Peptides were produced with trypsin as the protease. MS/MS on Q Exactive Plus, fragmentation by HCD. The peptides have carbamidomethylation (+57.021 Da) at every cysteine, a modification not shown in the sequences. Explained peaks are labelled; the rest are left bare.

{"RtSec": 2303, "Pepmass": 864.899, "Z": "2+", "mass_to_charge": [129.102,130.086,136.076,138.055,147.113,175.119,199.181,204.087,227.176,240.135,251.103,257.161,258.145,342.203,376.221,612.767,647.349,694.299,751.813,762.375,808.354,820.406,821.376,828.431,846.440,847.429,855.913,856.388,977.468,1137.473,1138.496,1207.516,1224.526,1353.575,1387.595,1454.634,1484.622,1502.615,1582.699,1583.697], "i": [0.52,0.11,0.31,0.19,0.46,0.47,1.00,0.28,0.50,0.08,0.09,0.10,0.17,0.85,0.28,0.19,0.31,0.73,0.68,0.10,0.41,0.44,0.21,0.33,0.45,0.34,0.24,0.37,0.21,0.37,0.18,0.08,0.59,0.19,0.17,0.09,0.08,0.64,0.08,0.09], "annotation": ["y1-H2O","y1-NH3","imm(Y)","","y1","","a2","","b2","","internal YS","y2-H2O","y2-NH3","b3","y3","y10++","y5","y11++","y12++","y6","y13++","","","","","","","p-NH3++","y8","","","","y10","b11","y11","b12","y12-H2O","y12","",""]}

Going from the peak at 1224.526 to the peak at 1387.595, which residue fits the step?
A gap of 163.069 fits tyrosine (Y), residue mass 163.063.

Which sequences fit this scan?
- ILDYSCSQDRDTQK (0.99)

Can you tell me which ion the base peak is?
The signal at m/z 199.181 is annotated a2: the first 2 residues (IL), charge 1+, minus CO.

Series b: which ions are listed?
b2, b3, b11 and b12.